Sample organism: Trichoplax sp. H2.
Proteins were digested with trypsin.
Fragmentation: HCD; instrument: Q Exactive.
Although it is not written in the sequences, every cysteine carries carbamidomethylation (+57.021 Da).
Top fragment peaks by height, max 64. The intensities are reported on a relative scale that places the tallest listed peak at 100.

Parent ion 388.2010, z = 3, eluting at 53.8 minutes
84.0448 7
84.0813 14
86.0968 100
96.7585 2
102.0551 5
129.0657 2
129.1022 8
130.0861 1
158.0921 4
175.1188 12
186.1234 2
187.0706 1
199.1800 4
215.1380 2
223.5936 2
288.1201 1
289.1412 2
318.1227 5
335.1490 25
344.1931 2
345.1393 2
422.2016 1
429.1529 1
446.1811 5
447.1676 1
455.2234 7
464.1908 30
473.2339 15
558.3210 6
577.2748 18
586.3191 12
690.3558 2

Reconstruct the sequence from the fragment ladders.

The precursor m/z of 388.2010 at charge 3+ translates to a neutral mass of 1161.581 Da.

From the C-terminus, the y series, with water plus one proton (19.018) as its origin:
y1 175.1188: +156.1010 = R
y2 335.1490: +160.0302 = C(+57.02)
y3 464.1908: +129.0418 = E
y4 577.2748: +113.0840 = L/I
y5 690.3558: +113.0810 = L/I
Going from the last y ion to the whole peptide (MH+): 472.23 = unidentified residues

Reading the b ions from the N-terminus, with a proton (1.007) as the start:
b2 186.1234: +185.1161 = tentatively G + K, order unknown
b4 344.1931: +158.0697 = tentatively A + S, or G + T, order unknown
b5 473.2339: +129.0408 = E
b6 586.3191: +113.0852 = L/I

These steps get as far as [185.1161][158.0697]ELLECR, leaving the gaps open. L stands for leucine or isoleucine, which have the same mass.

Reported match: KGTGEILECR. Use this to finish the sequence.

185.1161 = KG (calculated 185.116)
158.0697 = TG (calculated 158.069)
Total: 1161.581 Da calculated, 1161.581 Da from the precursor.

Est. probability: 99%
Annotation: imm L/I (86.0968) | y3 (464.1908) | y2 (335.1490) | y4 (577.2748) | b5 (473.2339) | imm K-NH3 (84.0813) | b6 (586.3191) | y1 (175.1188) | imm E-H2O (84.0448) | b5-H2O (455.2234) | a6 (558.3210) | y2-NH3 (318.1227) | y3-H2O (446.1811) | imm E (102.0551) | y1-NH3 (158.0921) | y4++ (289.1412) | GTGE internal (345.1393) | y3-H2O++ (223.5936) | b2 (186.1234) | y5 (690.3558) | b4 (344.1931) | TGE internal (288.1201) | GE internal (187.0706) | y3-NH3 (447.1676)